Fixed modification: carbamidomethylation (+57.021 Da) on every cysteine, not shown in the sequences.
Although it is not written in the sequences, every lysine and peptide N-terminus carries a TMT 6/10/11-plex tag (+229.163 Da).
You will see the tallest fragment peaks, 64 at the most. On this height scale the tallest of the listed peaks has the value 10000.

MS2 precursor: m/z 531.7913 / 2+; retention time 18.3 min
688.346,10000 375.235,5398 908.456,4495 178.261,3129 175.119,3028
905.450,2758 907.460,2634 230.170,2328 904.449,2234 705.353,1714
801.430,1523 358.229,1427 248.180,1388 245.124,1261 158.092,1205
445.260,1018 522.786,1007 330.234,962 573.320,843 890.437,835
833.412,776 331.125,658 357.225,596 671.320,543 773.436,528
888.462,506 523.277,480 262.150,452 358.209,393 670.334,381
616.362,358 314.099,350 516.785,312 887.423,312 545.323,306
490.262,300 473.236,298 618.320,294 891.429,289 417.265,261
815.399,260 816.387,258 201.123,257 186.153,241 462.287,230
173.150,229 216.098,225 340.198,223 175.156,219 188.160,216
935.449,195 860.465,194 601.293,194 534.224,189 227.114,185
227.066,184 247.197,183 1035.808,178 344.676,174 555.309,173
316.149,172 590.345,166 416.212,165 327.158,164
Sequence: QSQDLSR
Chance of being right: 0.99
Molecular formula: C40[13C]4H76N13[15N]O16; Precursor error: +1.1 ppm; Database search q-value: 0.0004
Identified fragments:
y1-17: 158.092
y1: 175.119
int. LS: 201.123
int. SQ: 216.098
whole tag: 230.170
y2-17: 245.124
y2: 262.150
int. DLS: 316.149
a1: 330.234
int. SQD: 331.125
y3-18: 357.225
y3-17: 358.209
b1: 358.229
y3: 375.235
a2: 417.265
b2: 445.260
y4-17: 473.236
y4: 490.262
p-18^2: 522.786
p-17^2: 523.277
a3: 545.323
b3-18: 555.309
b3: 573.320
y5-17: 601.293
y5: 618.320
b4-18: 670.334
b4-17: 671.320
b4: 688.346
y6: 705.353
a5: 773.436
b5: 801.430
a6: 860.465
b6: 888.462

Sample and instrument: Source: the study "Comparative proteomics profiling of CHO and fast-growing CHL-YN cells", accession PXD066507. Organism(s): Cricetulus griseus. Experimental condition: tmt channels: CHO-K1-IgG cells, CHL-YN-IgG cells, lung tissue (triplicates); fraction: 23. For digestion, trypsin was used. Which instrument and fragmentation? Orbitrap Fusion Lumos and HCD.